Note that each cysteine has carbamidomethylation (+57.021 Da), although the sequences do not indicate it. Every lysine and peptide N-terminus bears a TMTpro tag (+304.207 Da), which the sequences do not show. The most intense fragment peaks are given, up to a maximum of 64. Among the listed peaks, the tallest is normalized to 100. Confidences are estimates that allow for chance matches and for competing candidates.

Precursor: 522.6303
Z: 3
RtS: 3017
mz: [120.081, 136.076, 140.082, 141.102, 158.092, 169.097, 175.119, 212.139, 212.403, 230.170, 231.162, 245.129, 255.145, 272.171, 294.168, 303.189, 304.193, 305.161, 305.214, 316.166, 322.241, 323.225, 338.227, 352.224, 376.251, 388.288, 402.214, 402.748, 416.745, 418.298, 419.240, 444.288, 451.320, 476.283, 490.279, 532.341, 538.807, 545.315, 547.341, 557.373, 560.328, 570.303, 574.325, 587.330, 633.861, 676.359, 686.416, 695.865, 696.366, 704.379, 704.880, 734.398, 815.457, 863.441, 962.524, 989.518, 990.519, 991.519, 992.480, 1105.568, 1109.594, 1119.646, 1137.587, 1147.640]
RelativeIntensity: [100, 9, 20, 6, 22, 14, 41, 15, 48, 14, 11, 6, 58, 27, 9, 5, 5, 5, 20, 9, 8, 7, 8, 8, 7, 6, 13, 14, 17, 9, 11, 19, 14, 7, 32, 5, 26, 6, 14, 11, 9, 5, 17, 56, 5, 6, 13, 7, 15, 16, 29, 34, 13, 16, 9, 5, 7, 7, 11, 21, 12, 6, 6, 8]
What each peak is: y1 at 175.119, y2 at 272.171, y3 at 419.240, y4 at 490.279, y5 at 587.330, y5^2 at 294.168, y6 at 734.398, y7 at 863.441, y8 at 992.480, y9 at 1105.568, b1^2 at 231.162, b3^2 at 352.224, b4^2 at 416.745, b6^2 at 538.807, b7 at 1147.640, b7^2 at 574.325, y1-NH3 at 158.092, y2-NH3 at 255.145, y3-NH3 at 402.214, y5-NH3 at 570.303, b2-NH3 at 557.373, b3-NH3 at 686.416, b4-NH3 at 815.457, b5-NH3 at 962.524, a7 at 1119.646, int. PA-CO at 141.102, int. PA at 169.097, int. FP at 245.129, int. FPA at 316.166, immonium F at 120.081, tag ion at 305.214
Assignment: RLEEFPAFPR (almost certain, 99%)
PTMs: only the fixed ones | Calculated mass: 1564.8687 Da | Precursor error: +0.3 ppm | Source protein: Sorting nexin-15 (Snx15, Q4V896) | Location: 73-82 | Taxon: Rattus norvegicus | Neutral mass: 1564.869 Da | Residues whose order the peaks leave open: none

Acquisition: The sample originates from Rattus norvegicus. The digest was prepared with trypsin. Mass spectrometer: Orbitrap Fusion. Fragmentation method: HCD.